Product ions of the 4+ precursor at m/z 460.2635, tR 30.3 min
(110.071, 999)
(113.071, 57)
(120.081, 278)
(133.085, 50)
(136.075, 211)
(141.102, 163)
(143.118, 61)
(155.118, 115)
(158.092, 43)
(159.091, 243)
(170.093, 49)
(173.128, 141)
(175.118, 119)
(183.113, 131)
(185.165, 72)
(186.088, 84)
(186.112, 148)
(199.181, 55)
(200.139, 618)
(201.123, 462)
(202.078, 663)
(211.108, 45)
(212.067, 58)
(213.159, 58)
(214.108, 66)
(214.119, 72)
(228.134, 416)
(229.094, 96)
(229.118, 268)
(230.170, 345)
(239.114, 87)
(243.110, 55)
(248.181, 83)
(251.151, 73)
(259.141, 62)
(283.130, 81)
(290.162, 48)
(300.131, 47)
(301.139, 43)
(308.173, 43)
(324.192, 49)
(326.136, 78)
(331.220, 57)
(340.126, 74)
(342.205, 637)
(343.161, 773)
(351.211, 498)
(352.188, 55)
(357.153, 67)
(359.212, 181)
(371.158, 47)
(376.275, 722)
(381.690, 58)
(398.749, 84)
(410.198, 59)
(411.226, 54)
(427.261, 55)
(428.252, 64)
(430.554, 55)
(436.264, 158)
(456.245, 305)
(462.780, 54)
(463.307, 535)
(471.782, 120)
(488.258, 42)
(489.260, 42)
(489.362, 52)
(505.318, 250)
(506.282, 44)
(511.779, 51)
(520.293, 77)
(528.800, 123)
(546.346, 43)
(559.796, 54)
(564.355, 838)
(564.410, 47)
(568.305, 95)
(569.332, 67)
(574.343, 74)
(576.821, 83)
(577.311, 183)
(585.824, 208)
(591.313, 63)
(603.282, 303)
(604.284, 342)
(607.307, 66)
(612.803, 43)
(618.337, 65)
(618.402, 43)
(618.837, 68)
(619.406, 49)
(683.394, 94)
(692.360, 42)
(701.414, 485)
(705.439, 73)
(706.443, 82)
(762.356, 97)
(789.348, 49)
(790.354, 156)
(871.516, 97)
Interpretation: NIDILVNNAGIHTSK[TMT6plex]
Assignment confidence: 50%
Close rivals: NLDILVNNAGIHTSK[TMT6plex] (50%)
I/L variants: identical fragment masses.
Neutral mass: 1837.025 Da
Fragment annotation for the first candidate: 110.071 imm H; 158.092 int. NA-CO; 185.165 int. LV-CO; 186.088 int. NA; 200.139 a2; 201.123 int. ID-CO; 211.108 b2-NH3; 213.159 int. LV; 214.119 int. VN; 228.134 b2; 229.094 int. NN; 229.118 int. ID; 230.170 tag ion; 239.114 int. HT; 243.110 int. NAG; 251.151 int. IH; 300.131 int. NNA; 308.173 int. GIH; 326.136 b3-NH3; 342.205 y4-H2O++; 343.161 b3; 351.211 y4++; 357.153 int. NNAG; 376.275 y1; 398.749 y5-H2O++; 427.261 y6-H2O++; 428.252 a4; 436.264 y6++; 456.245 b4; 462.780 y7-H2O++; 463.307 y2; 471.782 y7++; 520.293 y8-NH3++; 528.800 y8++; 546.346 y3-H2O; 564.355 y3; 569.332 b5; 576.821 y9-H2O++; 577.311 y9-NH3++; 585.824 y9++; 701.414 y4; 871.516 y6

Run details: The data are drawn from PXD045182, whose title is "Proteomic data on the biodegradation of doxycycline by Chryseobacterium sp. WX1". Biological source: Chryseobacterium sp. P567. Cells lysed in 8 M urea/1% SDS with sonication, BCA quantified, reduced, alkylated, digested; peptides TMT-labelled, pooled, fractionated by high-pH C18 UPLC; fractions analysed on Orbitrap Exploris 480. Sample conditions: strain: WX1; material: cells; time: 24 h; medium: doxycycline degradation medium. The digesting enzyme was trypsin. These are HCD spectra acquired on Orbitrap Exploris 480.